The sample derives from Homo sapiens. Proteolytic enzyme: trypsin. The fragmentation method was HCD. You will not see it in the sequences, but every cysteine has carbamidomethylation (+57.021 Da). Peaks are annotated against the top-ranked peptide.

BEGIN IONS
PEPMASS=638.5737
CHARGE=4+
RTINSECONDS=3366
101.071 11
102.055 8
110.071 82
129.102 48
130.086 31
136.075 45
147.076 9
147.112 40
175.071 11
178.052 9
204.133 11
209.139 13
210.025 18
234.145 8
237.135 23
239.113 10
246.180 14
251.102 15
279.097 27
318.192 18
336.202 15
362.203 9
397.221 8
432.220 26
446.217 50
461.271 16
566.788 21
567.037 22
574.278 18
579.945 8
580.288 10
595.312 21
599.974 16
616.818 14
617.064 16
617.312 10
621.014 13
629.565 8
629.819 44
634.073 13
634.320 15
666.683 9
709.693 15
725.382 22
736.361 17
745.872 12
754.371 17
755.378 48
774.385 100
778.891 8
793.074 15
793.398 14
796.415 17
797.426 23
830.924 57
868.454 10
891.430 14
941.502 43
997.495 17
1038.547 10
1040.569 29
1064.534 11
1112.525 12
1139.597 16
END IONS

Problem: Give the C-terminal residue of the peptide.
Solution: Lysine, symbol K.

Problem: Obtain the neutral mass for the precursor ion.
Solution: It comes to 2550.266 Da, via (m/z − 1.00728) × 4.

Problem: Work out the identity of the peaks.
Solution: 147.112 y1 | 246.180 y2 | 461.271 y4 | 745.872 y13 2+ | 774.385 y14 2+ | 830.924 y15 2+ | 599.974 y16 3+ | 666.683 y18 3+ | 709.693 y19 3+ | 755.378 y20 3+ | 566.788 y20 4+ | 793.074 y21 3+ | 616.818 y22 4+ | 175.071 b2 | 754.371 b7 | 891.430 b8 | 446.217 b8 2+ | 129.102 y1-H2O | 130.086 y1-NH3 | 736.361 b7-H2O | 147.076 a2 | 634.073 p-H2O 4+ | 634.320 p-NH3 4+ | 101.071 Imm-Q | 102.055 Imm-E | 110.071 Imm-H | 567.037 y20 4+ isotope | 617.064 y22 4+ isotope | 617.312 y22 4+ 2nd isotope

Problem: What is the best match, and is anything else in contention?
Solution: SSLHESLHIGQSRTPETTESQVK
ID confidence: 0.99